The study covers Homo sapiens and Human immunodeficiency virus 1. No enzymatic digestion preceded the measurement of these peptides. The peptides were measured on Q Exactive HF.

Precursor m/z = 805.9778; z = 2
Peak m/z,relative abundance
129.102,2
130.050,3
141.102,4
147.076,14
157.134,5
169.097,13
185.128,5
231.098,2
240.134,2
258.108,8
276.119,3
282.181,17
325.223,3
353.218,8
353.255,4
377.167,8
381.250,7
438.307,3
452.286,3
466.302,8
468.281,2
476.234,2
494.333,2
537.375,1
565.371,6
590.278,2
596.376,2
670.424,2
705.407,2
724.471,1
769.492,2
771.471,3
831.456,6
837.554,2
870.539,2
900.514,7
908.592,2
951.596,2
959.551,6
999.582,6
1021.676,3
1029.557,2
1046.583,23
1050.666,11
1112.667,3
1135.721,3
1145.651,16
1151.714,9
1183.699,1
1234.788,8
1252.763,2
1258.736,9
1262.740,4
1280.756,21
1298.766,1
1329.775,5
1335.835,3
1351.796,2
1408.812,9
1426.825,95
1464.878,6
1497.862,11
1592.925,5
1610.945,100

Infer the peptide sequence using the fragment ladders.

For precursor m/z 805.9778 and charge 2+: neutral mass 1609.941 Da.

y ions in order from the C-terminus, measured from water plus a proton (19.018):
y1 147.076: +128.058 = Q
y2 276.119: +129.043 = E
y3 377.167: +101.048 = T
y4 476.234: +99.067 = V
y5 590.278: +114.044 = N
y7 831.456: +241.178 = a gap that could be K + L/I
y8 959.551: +128.095 = K
y9 1046.583: +87.032 = S
y10 1145.651: +99.068 = V
y11 1258.736: +113.085 = L/I
y12 1329.775: +71.039 = A
y13 1426.825: +97.050 = P
y14 1497.862: +71.037 = A
Spacing between the final y ion and MH+: 113.09 = L/I

For the b series, read from the N-terminus and start from a proton (1.007):
b2 185.128: +184.121 = a gap that could be A + L/I
b3 282.181: +97.053 = P
b4 353.218: +71.037 = A
b5 466.302: +113.084 = L/I
b6 565.371: +99.069 = V
b? 908.592: +343.221 = a gap (residues unknown)
b? 1021.676: +113.084 = L/I
b? 1135.721: +114.045 = N
b? 1234.788: +99.067 = V
b? 1335.835: +101.047 = T
b? 1464.878: +129.043 = E
Remaining mass between the last b ion and MH+ - H2O: 128.06 = Q

The complement of y 831.456 lies 128.09 from b 908.592: K

The assignment is IAPALVSKKLNVTEQ, and calculation gives its mass as 1609.940 Da. The masses do not tell L from I, so that choice is not read from the ladders.

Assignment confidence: 0.99
Fragment ions: 1610.945 is p, 1426.825 is y13, 1046.583 is y9, 282.181 is b3, 1145.651 is y10, 147.076 is y1, 169.097 is int(AP), 1497.862 is y14, 1258.736 is y11, 1408.812 is y13-18, 1234.788 is b12, 258.108 is y2-18, 466.302 is b5, 353.218 is b4, 377.167 is y3, 381.250 is int(PALV), 831.456 is y7, 1464.878 is b14, 959.551 is y8, 565.371 is b6, 1329.775 is y12, 185.128 is b2, 157.134 is a2, 141.102 is int(AP-28), 1021.676 is b10, 130.050 is y1-17, 276.119 is y2, 438.307 is a5, 1335.835 is b13, 1135.721 is b11, 325.223 is a4, 468.281 is int(PALVS), 908.592 is b9, 476.234 is y4, 596.376 is int(PALVSK), 590.278 is y5, 1029.557 is y9-17, 231.098 is int(TE), 240.134 is int(APA), 705.407 is y13-17(2+), 537.375 is a6